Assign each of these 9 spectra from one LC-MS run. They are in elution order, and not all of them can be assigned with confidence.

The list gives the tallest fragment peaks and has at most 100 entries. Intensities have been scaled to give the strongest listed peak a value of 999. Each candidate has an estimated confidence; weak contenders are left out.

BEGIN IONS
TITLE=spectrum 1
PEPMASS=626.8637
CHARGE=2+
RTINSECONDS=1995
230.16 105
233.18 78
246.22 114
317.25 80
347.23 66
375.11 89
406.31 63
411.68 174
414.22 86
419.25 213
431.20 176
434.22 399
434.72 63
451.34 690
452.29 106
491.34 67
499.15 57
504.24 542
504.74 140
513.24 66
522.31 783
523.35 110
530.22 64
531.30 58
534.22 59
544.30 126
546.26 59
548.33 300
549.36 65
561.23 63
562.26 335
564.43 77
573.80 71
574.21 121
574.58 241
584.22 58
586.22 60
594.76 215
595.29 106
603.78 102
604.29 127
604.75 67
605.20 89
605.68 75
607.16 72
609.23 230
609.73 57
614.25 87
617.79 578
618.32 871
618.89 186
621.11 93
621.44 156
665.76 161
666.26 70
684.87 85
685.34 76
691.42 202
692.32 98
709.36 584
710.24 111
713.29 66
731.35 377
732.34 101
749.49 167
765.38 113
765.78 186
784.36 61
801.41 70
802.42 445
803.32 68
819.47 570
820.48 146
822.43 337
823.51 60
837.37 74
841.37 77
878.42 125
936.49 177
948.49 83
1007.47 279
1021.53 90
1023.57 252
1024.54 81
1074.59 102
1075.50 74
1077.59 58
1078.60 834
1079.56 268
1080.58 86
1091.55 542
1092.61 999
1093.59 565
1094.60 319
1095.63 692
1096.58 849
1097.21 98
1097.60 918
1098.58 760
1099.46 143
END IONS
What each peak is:
451.34,y1 +K[TMTpro]
522.31,y2 +A
621.44,y3 +V
749.49,y5 +GA
878.42,y6 +E
375.11,b4
504.24,b5 +E
561.23,b6 +G
731.35,b8 +AV
802.42,b9 +A
614.25,b7-H2O
713.29,b8-H2O
784.36,b9-H2O
347.23,a4
604.29,a7 or y3-NH3
618.32,parent-H2O^2+
452.29,y1 isotope
523.35,y2 isotope
732.34,b8 isotope
803.32,b9 isotope
Possible peptides: {"FGAVEGAVAK[TMTpro]": "firm"}
Formula: C51[13C]7H94N12[15N]2O16
Protein's organism: Homo sapiens
Precursor neutral mass: 1251.713 Da

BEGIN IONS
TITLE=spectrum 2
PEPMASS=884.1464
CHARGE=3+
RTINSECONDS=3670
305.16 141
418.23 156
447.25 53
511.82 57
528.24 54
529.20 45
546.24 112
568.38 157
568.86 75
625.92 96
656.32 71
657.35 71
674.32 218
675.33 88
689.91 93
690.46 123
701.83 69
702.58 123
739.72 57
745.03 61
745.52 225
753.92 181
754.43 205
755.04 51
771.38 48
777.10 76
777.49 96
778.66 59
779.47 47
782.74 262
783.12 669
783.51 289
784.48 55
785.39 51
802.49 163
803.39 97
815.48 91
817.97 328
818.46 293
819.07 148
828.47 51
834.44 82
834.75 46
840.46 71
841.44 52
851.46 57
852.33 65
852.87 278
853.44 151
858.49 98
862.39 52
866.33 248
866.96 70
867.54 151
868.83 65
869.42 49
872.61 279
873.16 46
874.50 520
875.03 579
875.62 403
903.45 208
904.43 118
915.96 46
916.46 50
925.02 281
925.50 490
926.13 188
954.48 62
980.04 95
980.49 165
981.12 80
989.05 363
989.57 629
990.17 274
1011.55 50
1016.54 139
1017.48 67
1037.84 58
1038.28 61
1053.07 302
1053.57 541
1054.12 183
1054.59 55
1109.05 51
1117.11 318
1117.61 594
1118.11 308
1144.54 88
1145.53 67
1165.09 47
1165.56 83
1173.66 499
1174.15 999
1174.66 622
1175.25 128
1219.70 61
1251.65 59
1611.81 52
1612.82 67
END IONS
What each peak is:
305.16,y3 +N[Deamidated]GN
418.23,y4 +L
546.24,y5 +Q
674.32,y6 +Q
802.49,y7 +Q
903.45,y8 +T
1016.54,y9 +L
1144.54,y10 +Q
511.82,b4^2+
568.38,b5^2+ +I
625.92,b6^2+ +D
689.91,b7^2+ +Q
754.43,b8^2+ +Q
817.97,b9^2+ +Q
874.50,b10^2+ +L
925.50,b11^2+ +T
989.05,b12^2+ +Q
1053.57,b13^2+ +Q
1117.61,b14^2+ +Q
1174.15,b15^2+ +L
528.24,y5-H2O
656.32,y6-H2O
1611.81,y14-NH3
777.49,b2-NH3
980.04,b12-H2O^2+
675.33,y6 isotope
778.66,b2-NH3 isotope
803.39,y7 isotope
904.43,y8 isotope
1017.48,y9 isotope
1145.53,y10 isotope
Possible peptides: {"[TMTpro]-GK[TMTpro]VEIDQQQLTQQQLN[Deamidated]GN": "good", "[TMTpro]-GK[TMTpro]VEIDQQQLTQQQLNGN[Deamidated]": "speculative"}
The site of the modification is ambiguous.
Formula: C100[13C]14H190N28[15N]4O39
Protein's organism: Homo sapiens
Precursor neutral mass: 2649.417 Da

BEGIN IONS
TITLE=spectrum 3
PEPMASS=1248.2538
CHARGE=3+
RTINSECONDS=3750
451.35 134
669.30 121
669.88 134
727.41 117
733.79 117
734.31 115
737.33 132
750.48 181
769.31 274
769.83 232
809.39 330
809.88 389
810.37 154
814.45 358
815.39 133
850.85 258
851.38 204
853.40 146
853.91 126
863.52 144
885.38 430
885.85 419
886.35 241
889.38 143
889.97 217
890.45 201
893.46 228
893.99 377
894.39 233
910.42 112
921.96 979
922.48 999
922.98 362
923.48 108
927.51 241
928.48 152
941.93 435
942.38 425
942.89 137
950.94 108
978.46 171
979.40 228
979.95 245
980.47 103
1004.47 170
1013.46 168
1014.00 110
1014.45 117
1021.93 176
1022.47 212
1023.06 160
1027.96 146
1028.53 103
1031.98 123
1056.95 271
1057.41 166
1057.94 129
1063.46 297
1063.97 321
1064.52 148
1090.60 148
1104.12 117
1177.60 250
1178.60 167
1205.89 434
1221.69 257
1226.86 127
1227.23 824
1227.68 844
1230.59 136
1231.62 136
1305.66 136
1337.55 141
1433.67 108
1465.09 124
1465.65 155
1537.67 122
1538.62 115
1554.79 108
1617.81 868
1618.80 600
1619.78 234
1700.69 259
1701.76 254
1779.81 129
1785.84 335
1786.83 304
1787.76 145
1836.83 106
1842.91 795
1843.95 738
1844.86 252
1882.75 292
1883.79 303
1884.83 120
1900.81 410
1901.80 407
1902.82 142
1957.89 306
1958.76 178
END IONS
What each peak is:
451.35,y1 +K[TMTpro]
727.41,y3 +M[Oxidation]E
814.45,y4 +S
927.51,y5 +L
1090.60,y6 +Y
1177.60,y7 +S
1305.66,y8 +Q
1433.67,y9 +Q
1617.81,y11 +PS
809.39,y11^2+
1785.84,y13 +PA
893.46,y13^2+
1842.91,y14 +G
921.96,y14^2+
978.46,y15^2+ +I
1022.47,y16^2+ +S
1337.55,b9
669.30,b9^2+
733.79,b10^2+ +E
1537.67,b11 +A
769.31,b11^2+
1700.69,b12 +Y
850.85,b12^2+
894.39,b13^2+ +S
1900.81,b14 +I
950.94,b14^2+
1957.89,b15 +G
979.40,b15^2+
1027.96,b16^2+ +P
1063.97,b17^2+ +A
1465.65,b24^2+
941.93,b14-H2O^2+
815.39,y4 isotope
928.48,y5 isotope
1178.60,y7 isotope
1538.62,b11 isotope
1618.80,y11 isotope
1701.76,b12 isotope
1786.83,y13 isotope
1843.95,y14 isotope
1901.80,b14 isotope
1958.76,b15 isotope
Possible peptides: {"[TMTpro]-NSMHVDM[Dioxidation]ADEAYSIGPAPSQQSYLSM[Oxidation]EK[TMTpro]": "tentative", "[TMTpro]-NSM[Dioxidation]HVDMADEAYSIGPAPSQQSYLSM[Oxidation]EK[TMTpro]": "speculative"}
The site of the modification is ambiguous.
Protein's organism: Homo sapiens
Precursor neutral mass: 3741.740 Da

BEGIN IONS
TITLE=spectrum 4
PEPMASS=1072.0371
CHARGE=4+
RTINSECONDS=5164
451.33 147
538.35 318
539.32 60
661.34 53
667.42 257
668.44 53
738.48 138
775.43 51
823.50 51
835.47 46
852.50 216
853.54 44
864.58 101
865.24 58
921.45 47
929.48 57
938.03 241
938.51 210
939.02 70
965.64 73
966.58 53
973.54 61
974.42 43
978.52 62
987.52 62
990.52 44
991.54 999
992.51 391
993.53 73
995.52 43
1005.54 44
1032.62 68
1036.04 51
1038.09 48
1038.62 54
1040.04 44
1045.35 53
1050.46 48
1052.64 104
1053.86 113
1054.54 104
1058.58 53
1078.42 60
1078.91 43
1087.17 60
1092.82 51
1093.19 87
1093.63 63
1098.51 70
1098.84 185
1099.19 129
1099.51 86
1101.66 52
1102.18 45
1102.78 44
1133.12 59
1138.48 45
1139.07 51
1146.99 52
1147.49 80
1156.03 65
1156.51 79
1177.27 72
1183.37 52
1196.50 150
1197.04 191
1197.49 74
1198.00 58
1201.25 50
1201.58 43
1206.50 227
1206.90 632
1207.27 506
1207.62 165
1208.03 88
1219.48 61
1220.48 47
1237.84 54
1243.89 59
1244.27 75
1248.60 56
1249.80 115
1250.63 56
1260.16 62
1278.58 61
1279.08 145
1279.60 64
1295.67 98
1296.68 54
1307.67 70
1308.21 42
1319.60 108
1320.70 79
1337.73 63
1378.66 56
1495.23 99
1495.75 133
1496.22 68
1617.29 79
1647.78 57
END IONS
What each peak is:
451.33,y1 +K[TMTpro]
538.35,y2 +S
667.42,y3 +E
738.48,y4 +A
852.50,y5 +N
965.64,y6 +L
1052.64,y7 +S
1295.67,y9 +NE
864.58,y10^2+ +K[TMTpro]
938.03,y11^2+ +F
1098.84,y25^3+
661.34,b3 +[TMTpro]-VEQ
775.43,b4 +N
991.54,b6 +SE
1248.60,b8 +PC[Carbamidomethyl]
1319.60,b9 +A
1156.03,b19^2+
1279.08,b21^2+ +VF
1495.23,b22^2+ +K[TMTpro]
835.47,y5-NH3
1207.27,y16-H2O^2+
973.54,b6-H2O
1196.50,b20-H2O^2+
1147.49,b19-H2O^2+ or b19-NH3^2+
539.32,y2 isotope
668.44,y3 isotope
853.54,y5 isotope
966.58,y6 isotope
974.42,b6-H2O isotope
992.51,b6 isotope
1296.68,y9 isotope
1320.70,b9 isotope
Possible peptides: {"[TMTpro]-VEQNSEPC[Carbamidomethyl]AGSSSESDLQTVFK[TMTpro]NESLNAESK[TMTpro] picked at isotope +1": "tentative", "[TMTpro]-VEQNSEPC[Carbamidomethyl]AGSSSESDLQ[Deamidated]TVFK[TMTpro]NESLNAESK[TMTpro]": "speculative", "[TMTpro]-VEQNSEPC[Carbamidomethyl]AGSSSESDLQTVFK[TMTpro]N[Deamidated]ESLNAESK[TMTpro]": "speculative"}
Precursor neutral mass: 4284.119 Da (M+1 peak)

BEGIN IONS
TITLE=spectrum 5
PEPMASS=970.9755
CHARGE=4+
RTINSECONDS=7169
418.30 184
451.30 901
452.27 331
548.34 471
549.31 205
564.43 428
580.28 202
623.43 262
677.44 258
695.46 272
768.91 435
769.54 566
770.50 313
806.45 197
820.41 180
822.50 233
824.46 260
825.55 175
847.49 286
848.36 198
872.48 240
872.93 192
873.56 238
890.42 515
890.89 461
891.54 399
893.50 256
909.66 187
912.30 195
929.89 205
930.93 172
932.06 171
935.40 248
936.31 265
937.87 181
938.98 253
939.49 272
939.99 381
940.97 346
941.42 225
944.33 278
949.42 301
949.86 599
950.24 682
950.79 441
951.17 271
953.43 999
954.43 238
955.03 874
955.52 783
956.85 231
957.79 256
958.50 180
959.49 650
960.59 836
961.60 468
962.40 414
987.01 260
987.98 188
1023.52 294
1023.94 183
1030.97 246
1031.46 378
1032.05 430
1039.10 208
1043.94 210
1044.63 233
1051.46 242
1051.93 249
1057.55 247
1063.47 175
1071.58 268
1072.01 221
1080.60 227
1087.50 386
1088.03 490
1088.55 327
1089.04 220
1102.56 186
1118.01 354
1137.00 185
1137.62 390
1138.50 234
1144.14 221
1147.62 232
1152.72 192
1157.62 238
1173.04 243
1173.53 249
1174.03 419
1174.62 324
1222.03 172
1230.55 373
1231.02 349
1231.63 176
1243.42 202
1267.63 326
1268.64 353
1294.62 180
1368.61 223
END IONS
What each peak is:
451.30,y1 +K[TMTpro]
580.28,y2 +E
822.50,y4 +LE
1157.62,y7 +PHT
1031.46,y15^2+
1087.50,y16^2+ +I
1137.00,y17^2+ +V
548.34,b2 +[TMTpro]-QD
847.49,b5 +VEA
960.59,b6 +L
452.27,y1 isotope
549.31,b2 isotope
848.36,b5 isotope
961.60,b6 isotope
Possible peptides: {"[TMTpro]-QDVEALWENM[Oxidation]AVIDC[Carbamidomethyl]FASDHAPHTLEEK[TMTpro] picked at isotope +1": "good"}
Formula: C157[13C]14H261N39[15N]4O55S2
Protein's organism: Homo sapiens
Precursor neutral mass: 3879.873 Da (M+1 peak)

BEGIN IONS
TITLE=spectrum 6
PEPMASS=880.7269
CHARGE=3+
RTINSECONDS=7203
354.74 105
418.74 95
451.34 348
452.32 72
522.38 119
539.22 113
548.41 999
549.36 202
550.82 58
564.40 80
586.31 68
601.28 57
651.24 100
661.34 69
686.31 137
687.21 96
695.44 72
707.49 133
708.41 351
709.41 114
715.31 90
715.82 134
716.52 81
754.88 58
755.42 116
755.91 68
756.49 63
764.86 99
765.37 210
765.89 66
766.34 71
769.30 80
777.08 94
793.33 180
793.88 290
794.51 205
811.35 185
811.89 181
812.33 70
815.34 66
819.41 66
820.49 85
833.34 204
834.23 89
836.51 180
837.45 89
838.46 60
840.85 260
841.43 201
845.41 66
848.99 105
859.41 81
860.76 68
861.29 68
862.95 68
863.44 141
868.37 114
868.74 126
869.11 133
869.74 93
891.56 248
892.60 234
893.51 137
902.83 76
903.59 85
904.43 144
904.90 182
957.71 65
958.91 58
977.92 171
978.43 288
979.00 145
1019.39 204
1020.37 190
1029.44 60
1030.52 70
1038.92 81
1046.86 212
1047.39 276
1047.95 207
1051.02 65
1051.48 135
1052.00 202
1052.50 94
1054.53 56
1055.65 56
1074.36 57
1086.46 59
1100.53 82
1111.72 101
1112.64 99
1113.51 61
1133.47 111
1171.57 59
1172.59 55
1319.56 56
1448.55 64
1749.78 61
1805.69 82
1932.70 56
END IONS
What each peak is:
451.34,y1 +K[TMTpro]
548.41,y2 +P
708.41,y3 +C[Carbamidomethyl]
354.74,y3^2+
836.51,y4 +Q
418.74,y4^2+
661.34,y8^2+
754.88,y9^2+ +W
811.35,y10^2+ +N
904.90,y12^2+ +GE
978.43,y13^2+ +F
1052.00,y14^2+ +F
539.22,b4
686.31,b5 +F
833.34,b6 +F
1019.39,b8 +GE
1133.47,b9 +N
1319.56,b10 +W
1448.55,b11 +E
902.83,b14^2+ +EQV
1932.70,b15 +Q
1047.39,b16^2+ +C[Carbamidomethyl]
819.41,y4-NH3
815.34,b6-H2O
651.24,b10-H2O^2+
715.82,b11-H2O^2+
1086.46,b17-H2O^2+
452.32,y1 isotope
549.36,y2 isotope
709.41,y3 isotope
834.23,b6 isotope
837.45,y4 isotope
Possible peptides: {"DMEYFFGENWEEQVQC[Carbamidomethyl]PK[TMTpro]": "firm"}
Formula: C112[13C]7H167N25[15N]2O37S2
Protein's organism: Homo sapiens
Precursor neutral mass: 2639.159 Da

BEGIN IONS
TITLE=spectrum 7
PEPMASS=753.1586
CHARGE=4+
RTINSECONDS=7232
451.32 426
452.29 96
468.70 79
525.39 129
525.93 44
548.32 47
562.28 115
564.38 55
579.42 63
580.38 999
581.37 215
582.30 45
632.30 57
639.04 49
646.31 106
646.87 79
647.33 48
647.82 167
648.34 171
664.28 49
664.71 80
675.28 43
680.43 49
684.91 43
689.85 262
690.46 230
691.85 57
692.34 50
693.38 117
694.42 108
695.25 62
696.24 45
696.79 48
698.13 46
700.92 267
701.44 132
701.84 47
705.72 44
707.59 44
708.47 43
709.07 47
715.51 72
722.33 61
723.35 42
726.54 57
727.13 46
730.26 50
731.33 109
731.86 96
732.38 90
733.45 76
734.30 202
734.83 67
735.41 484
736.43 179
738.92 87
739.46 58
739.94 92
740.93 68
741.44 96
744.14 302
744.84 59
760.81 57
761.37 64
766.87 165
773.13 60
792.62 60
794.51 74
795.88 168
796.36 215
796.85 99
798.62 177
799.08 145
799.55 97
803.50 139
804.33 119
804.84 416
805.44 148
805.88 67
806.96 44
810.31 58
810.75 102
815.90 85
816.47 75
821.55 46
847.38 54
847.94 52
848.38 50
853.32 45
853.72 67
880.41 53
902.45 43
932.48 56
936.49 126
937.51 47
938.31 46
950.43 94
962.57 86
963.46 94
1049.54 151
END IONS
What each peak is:
451.32,y1 +K[TMTpro]
580.38,y2 +E
693.38,y3 +L
794.51,y4 +T
700.92,y10^2+
815.90,y12^2+ +TE
548.32,b2 +[TMTpro]-DQ
936.49,b5 +M[Oxidation]LQ
1049.54,b6 +I
804.84,b11^2+
452.29,y1 isotope
581.37,y2 isotope
937.51,b5 isotope
Possible peptides: {"[TMTpro]-DQM[Oxidation]LQIQNSTEPDPLLATLEK[TMTpro] picked at isotope +1": "firm"}
Formula: C118[13C]14H220N28[15N]4O44S
Protein's organism: Homo sapiens
Precursor neutral mass: 3008.605 Da (M+1 peak)

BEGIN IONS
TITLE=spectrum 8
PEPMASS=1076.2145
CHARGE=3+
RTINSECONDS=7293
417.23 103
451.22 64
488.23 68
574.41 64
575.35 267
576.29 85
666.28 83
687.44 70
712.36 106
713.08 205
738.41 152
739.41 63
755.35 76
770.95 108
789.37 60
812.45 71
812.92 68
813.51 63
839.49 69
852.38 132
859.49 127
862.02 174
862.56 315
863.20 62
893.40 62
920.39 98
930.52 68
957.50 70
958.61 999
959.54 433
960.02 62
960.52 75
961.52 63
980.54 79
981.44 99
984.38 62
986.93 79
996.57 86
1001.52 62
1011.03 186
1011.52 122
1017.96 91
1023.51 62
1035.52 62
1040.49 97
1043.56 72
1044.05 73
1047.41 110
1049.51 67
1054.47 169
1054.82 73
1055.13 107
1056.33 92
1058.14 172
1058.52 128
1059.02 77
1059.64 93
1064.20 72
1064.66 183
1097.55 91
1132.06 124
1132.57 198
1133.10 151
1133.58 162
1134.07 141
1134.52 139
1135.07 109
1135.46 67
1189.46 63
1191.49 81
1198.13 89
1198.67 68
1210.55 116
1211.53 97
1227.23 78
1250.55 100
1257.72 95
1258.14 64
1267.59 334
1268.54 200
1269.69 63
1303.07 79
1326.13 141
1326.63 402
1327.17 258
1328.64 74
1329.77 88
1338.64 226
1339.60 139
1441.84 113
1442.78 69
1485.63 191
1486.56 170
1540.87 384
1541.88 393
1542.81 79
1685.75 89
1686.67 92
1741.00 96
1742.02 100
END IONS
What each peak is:
417.23,y3 +ELR
488.23,y4 +A
575.35,y5 +S
738.41,y6 +Y
852.38,y7 +N
981.44,y8 +E
1210.55,y10 +ND
1267.59,y11 +G
1338.64,y12 +A
1485.63,y13 +M[Oxidation]
1685.75,y15 +TV
893.40,y16^2+ +V
1326.63,y25^2+
574.41,b3 +[TMTpro]-VVA
687.44,b4 +L
859.49,b6 +GD
958.61,b7 +V
1328.64,b11
1441.84,b12 +L
1540.87,b13 +V
1741.00,b15 +TV
1326.13,b23^2+
1250.55,y11-NH3
812.45,b14-H2O^2+
862.02,b15-H2O^2+
576.29,y5 isotope
739.41,y6 isotope
959.54,b7 isotope
1211.53,y10 isotope
1268.54,y11 isotope
1339.60,y12 isotope
1442.78,b12 isotope
1486.56,y13 isotope
1541.88,b13 isotope
1686.67,y15 isotope
1742.02,b15 isotope
Possible peptides: {"[TMTpro]-VVALGDVPDGTLVTVM[Oxidation]AGNDENYSAELR picked at isotope +1": "firm"}
Formula: C132[13C]7H226N34[15N]2O49S
Protein's organism: Homo sapiens
Precursor neutral mass: 3225.622 Da (M+1 peak)

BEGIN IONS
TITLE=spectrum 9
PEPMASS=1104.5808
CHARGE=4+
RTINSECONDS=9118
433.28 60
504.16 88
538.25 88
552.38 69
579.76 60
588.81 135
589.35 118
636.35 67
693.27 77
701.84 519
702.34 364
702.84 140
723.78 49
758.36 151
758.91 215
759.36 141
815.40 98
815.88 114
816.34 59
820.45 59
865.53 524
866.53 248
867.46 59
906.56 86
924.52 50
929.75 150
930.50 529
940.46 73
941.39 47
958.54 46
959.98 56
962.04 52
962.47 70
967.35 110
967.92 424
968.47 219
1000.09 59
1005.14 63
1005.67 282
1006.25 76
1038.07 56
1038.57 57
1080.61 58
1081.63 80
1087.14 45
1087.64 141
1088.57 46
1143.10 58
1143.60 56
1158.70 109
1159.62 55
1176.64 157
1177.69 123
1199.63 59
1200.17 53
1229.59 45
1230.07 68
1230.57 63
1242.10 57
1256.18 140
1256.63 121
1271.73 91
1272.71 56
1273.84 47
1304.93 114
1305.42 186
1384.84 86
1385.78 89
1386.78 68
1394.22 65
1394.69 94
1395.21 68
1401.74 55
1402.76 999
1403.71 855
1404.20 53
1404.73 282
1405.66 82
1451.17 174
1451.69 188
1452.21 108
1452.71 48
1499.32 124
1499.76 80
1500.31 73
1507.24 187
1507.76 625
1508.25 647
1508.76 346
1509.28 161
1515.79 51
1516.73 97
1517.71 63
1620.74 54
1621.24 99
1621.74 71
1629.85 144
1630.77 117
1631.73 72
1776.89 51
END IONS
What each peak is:
552.38,y2 +TK[TMTpro]
865.53,y5 +PTD
1176.64,y8 +PDV
588.81,y8^2+
1402.76,y10 +PE
701.84,y10^2+
1515.79,y11 +L
929.75,y20^3+
967.35,y21^3+ +I
1621.24,y25^2+
1081.63,y25^3+
1304.93,y31^3+
504.16,b4
940.46,b8
1516.73,b14
1629.85,b15 +I
1394.69,b23^2+
1451.17,b24^2+ +L
1507.76,b25^2+ +L
1499.76,b14-NH3
758.91,b14^2+ or y11^2+
815.40,b15^2+ or y12^2+
1384.84,y20-H2O^2+ or y10-H2O
866.53,y5 isotope
941.39,b8 isotope
1177.69,y8 isotope
1403.71,y10 isotope
1517.71,b14 isotope
1630.77,b15 isotope
Possible peptides: {"DQM[Oxidation]LPEPISFEAAAIPVAEK[TMTpro]EEALLPEPDVPTDTK[TMTpro]": "good"}
Formula: C185[13C]14H318N40[15N]4O65S
Protein's organism: Homo sapiens
Precursor neutral mass: 4414.294 Da

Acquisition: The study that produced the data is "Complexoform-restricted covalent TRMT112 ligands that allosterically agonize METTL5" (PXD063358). The analysed material came from Homo sapiens. Chemical proteomic (activity-based protein profiling) study of bicyclopyrrolidine acrylamide stereoprobes to find proteins they engage stereoselectively in human cancer cells, leading to a TRMT112 ligand that acts only in the METTL5 complex. These runs are fractions of one TMT multiplex from protein-directed ABPP in Ramos cells pretreated with non-alkyne competitors or DMSO and then with stereomatched alkyne probes. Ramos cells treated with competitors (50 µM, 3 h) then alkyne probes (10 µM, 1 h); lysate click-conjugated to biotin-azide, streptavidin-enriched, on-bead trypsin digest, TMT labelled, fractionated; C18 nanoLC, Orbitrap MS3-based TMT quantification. Sample conditions: strain: Ramos; material: cells; extract: streptavidin enrichment of probe-labelled proteins (protein-directed ABPP); method: TMT multiplex, MS3, Orbitrap; multiplexed conditions: DMSO or competitors FWG-1A, FWG-1B, FWG-2A, FWG-2B (50 µM, 3 h) followed by alkyne probes FWG-3A, FWG-3B, FWG-4A, FWG-4B (10 µM, 1 h); fraction: 06. The proteins underwent trypsin digestion. Ions fragmented via CID. Low-resolution MS/MS; allow 0.5 m/z on fragment masses.